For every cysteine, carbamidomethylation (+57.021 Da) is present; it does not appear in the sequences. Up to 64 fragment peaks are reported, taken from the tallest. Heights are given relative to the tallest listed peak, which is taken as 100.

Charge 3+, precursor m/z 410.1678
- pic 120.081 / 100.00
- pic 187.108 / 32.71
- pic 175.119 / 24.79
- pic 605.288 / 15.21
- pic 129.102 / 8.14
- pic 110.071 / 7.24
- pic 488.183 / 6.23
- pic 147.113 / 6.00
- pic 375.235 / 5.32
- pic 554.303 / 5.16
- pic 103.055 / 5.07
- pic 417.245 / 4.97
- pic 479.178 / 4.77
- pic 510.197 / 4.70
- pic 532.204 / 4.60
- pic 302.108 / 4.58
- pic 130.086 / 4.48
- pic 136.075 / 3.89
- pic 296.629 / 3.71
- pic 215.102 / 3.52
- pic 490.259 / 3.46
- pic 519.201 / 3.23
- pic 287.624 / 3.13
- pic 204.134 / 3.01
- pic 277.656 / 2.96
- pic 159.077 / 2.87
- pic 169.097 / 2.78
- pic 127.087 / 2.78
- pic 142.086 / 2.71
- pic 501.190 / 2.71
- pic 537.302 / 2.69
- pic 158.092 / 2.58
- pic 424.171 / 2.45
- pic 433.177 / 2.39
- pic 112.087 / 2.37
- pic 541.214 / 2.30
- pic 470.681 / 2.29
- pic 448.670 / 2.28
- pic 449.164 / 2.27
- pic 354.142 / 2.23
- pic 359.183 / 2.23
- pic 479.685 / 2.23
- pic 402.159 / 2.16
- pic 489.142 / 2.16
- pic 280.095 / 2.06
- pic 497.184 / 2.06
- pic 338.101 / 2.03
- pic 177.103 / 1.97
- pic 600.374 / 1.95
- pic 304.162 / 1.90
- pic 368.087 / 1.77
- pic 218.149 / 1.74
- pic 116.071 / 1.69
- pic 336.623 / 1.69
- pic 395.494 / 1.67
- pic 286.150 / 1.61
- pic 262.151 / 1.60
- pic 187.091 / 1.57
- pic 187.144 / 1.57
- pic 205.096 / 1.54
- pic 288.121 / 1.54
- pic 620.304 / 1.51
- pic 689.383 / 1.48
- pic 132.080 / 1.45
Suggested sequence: FGDTTDHIER with a calcium ion in place of two protons (+37.947 Da); the site is not settled - 0.90
Source protein: Hemopexin (hpxa, A0A1S3PQV6)
Precursor neutral mass: 1227.482 Da
Matched peaks:
110.071	Imm-H
112.087	Imm-R-NH3
120.081	Imm-F
158.092	y1-NH3
175.119	y1
177.103	a2
205.096	b2
277.656	y4++
286.150	y2-H2O
304.162	y2
354.142	y5++
417.245	y3
532.204	y9-H2O++
541.214	y9++
554.303	y4

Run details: Source organism: Salmo salar. Recorded for this sample: material: blood serum. Protein digestion was performed with trypsin. Instrument used: Q Exactive. Fragmentation used: HCD.